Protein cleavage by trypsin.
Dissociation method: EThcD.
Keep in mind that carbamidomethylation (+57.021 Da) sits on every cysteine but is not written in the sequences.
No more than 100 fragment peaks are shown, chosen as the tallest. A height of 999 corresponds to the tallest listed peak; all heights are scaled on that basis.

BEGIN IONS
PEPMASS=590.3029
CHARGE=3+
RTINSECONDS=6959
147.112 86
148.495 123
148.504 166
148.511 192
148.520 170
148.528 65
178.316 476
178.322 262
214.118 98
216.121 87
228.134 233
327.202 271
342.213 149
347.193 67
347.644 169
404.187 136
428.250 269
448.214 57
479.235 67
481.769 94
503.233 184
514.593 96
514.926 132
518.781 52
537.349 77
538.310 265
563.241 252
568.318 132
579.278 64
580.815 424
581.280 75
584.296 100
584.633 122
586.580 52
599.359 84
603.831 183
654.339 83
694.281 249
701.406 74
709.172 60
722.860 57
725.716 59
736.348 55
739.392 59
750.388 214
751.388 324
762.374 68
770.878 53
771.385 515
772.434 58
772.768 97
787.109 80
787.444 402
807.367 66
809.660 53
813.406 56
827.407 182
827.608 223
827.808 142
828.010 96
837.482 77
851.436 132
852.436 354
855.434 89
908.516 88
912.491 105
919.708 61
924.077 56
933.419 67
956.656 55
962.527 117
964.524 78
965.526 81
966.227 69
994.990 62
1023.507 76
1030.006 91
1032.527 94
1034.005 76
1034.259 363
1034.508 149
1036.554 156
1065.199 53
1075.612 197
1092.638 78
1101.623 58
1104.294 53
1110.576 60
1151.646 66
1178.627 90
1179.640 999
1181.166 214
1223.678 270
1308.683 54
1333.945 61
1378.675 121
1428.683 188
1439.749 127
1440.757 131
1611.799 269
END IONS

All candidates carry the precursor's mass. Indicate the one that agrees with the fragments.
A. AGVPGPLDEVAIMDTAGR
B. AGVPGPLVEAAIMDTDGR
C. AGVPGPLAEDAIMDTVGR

Answer B: AGVPGPLVEAAIMDTDGR.

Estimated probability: 0.99
Ions assigned: 216.121 is z2+; 228.134 is b3+; 342.213 is c4+; 347.644 is y6++; 404.187 is y7++; 448.214 is y4+; 514.593 is y15+++; 514.926 is y15+++ iso1; 563.241 is y5+; 584.296 is prec-H2O+++; 584.633 is prec-H2O+++ iso1; 694.281 is y6+; 722.860 is y14++; 762.374 is y15-H2O++; 771.385 is y15++; 807.367 is y7+; 837.482 is c9+; 908.516 is c10+; 933.419 is z9+; 962.527 is b11+; 1075.612 is b12+; 1092.638 is c12+; 1223.678 is c13+; 1428.683 is z14+; 1439.749 is c15+; 1440.757 is c15+ iso1; 1611.799 is c17+